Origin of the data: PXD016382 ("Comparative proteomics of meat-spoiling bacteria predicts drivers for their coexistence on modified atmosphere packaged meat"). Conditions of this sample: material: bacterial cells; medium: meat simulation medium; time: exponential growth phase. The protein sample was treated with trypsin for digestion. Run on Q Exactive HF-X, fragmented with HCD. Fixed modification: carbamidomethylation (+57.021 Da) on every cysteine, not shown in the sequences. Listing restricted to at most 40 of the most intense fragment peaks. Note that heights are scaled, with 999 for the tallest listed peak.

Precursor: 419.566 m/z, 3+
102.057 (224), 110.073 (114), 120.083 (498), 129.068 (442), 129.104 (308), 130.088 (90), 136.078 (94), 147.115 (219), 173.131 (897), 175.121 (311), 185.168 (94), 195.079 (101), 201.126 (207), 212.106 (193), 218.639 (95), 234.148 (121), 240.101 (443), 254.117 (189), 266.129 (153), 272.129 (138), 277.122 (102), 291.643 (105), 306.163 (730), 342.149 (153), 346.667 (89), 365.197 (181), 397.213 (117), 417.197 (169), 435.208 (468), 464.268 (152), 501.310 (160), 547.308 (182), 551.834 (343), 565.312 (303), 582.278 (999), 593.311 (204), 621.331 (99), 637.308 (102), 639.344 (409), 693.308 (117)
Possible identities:
1) GAHVVEVGTM(ox)IK: near certain
Molecular formula: C54H93N15O17S
Theoretical neutral mass: 1255.6595 Da
Backbone bonds with an ion: 7 of 11
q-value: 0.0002
Measured neutral mass: 1255.676 Da
Residues the ladder does not order: G1-A2, G8-I11
Fragment assignments: imm(E) 102.057 | imm(H) 110.073 | b2 129.068 | y1-H2O 129.104 | y1-NH3 130.088 | y1 147.115 | b3 266.129 | b4 365.197 | y7^2+ 397.213 | b5 464.268 | y5-CH4SO 501.310 | y5 565.312 | b6 593.311